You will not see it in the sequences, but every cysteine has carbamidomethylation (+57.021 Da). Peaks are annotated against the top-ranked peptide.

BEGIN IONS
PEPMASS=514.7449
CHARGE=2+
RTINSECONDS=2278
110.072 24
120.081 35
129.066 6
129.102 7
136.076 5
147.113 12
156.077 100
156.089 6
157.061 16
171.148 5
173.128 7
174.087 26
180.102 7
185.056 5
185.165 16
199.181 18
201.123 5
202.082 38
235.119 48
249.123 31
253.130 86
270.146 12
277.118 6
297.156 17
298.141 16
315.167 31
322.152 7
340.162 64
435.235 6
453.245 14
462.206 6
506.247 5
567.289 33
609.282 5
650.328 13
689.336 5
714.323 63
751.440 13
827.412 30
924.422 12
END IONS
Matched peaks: [(156.077, "y1"), (253.130, "y2"), (340.162, "y3"), (453.245, "y4"), (567.289, "y5"), (714.323, "y6"), (827.412, "y7"), (202.082, "b2"), (315.167, "b3"), (462.206, "b4"), (689.336, "b6"), (235.119, "y2-H2O"), (322.152, "y3-H2O"), (435.235, "y4-H2O"), (650.328, "y6-CH4SO"), (185.056, "b2-NH3"), (297.156, "b3-H2O"), (298.141, "b3-NH3"), (174.087, "a2"), (173.128, "internal-SL-CO"), (201.123, "internal-SL"), (110.072, "imm(H)")]
Suggested sequence: NSLM[+15.9949]NLSPH
Reliability: firm
Share of listed intensity explained: 75%; Cleavages seen: 7 of 8; Protein match: Volume-regulated anion channel subunit LRRC8B (LRRC8B, Q6P9F7); Position in protein: 735-743; Organism: Homo sapiens; Order not shown by the fragments: N1-S2

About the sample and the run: Species sampled: Homo sapiens. Fragmented by HCD.